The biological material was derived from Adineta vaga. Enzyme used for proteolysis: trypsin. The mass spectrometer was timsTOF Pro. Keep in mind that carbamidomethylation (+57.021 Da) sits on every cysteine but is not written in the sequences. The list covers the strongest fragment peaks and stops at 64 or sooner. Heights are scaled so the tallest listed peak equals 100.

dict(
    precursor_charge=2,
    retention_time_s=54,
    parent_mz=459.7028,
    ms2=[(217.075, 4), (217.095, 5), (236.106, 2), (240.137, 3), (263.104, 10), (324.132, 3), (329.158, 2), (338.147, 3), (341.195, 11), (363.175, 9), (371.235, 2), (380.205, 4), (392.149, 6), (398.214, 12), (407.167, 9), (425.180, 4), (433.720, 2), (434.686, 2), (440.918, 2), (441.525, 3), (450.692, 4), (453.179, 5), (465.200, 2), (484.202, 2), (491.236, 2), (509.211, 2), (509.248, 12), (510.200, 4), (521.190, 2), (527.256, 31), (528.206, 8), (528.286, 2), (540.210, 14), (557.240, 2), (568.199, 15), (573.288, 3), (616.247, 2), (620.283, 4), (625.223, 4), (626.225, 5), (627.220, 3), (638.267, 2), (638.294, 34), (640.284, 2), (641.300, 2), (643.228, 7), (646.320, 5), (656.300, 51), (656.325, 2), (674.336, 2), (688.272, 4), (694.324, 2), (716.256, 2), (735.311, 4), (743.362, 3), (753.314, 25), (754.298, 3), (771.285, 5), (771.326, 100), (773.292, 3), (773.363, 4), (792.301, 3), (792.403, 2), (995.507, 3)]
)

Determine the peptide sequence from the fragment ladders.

Precursor m/z = 459.7028, charge = 2+, neutral mass = 917.391 Da.

y series | from C-terminus | start H2O + H+ (19.018):
y ion 341.195: +322.177 = a stretch that the mass alone does not identify
y ion 398.214: +57.019 = G
y ion 527.256: +129.042 = E
y ion 656.300: +129.044 = E
y ion 771.326: +115.026 = D
From the final y ion to the whole peptide (MH+): 147.07 = F

Starting from a proton (1.007), the b series reads from the N-terminus:
b2 263.104: +262.097 = a gap that may be D + F, or M + M (this step gives no order)
b3 392.149: +129.045 = E
b4 521.190: +129.041 = E

Together the steps give FDEEG{322.177}, with each open stretch written as its mass.

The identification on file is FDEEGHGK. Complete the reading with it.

- HGK: calculated 322.175, observed 322.177
Peptide mass: 917.388 Da (calculated).

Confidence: 0.99
Fragment assignments: 263.104: b2+ | 324.132: int(EGH) | 341.195: y3+ | 380.205: y4-H2O+ | 392.149: b3+ | 398.214: y4+ | 450.692: precursor-H2O++ | 509.248: y5-H2O+ | 521.190: b4+ | 527.256: y5+ | 638.294: y6-H2O+ | 656.300: y6+ | 753.314: y7-H2O+ | 754.298: y7-NH3+ | 771.326: y7+